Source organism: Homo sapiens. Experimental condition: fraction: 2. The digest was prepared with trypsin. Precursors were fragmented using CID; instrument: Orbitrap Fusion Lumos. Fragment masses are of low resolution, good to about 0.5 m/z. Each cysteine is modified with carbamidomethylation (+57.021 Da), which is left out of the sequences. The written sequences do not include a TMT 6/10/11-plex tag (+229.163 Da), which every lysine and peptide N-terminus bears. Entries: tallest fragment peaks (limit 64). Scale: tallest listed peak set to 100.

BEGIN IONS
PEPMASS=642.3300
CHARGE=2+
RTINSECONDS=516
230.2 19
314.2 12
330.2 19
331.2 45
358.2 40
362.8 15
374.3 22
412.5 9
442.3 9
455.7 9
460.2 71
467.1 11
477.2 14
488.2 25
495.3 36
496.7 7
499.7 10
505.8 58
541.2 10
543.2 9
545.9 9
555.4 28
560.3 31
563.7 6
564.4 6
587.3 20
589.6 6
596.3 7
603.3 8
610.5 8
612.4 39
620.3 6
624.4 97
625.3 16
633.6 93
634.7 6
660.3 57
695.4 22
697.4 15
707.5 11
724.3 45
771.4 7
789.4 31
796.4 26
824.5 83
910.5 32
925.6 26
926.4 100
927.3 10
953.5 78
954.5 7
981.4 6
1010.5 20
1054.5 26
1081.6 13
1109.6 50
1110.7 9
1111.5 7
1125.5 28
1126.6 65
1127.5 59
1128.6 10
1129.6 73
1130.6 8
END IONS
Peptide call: QHEAEEGVR - 99%
Modifications: only the fixed ones
Error: -1.1 ppm
Explained intensity: 60%
Bonds covered: 8 of 8
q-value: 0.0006
Measured neutral mass: 1282.645 Da
Residues whose order the peaks leave open: none
Assigned peaks:
331.2: y3 +GVR
460.2: y4 +E
660.3: y6 +AE
789.4: y7 +E
926.4: y8 +H
358.2: b1 +Q
495.3: b2 +H
624.4: b3 +E
695.4: b4 +A
824.5: b5 +E
953.5: b6 +E
1010.5: b7 +G
505.8: b7++
1109.6: b8 +V
555.4: b8++
314.2: y3-NH3
442.3: y4-H2O
771.4: y7-H2O
477.2: b2-H2O
330.2: a1
596.3: a3
796.4: a5
1081.6: a8
633.6: precursor-H2O++
625.3: b3 isotope
927.3: y8 isotope
954.5: b6 isotope
1110.7: b8 isotope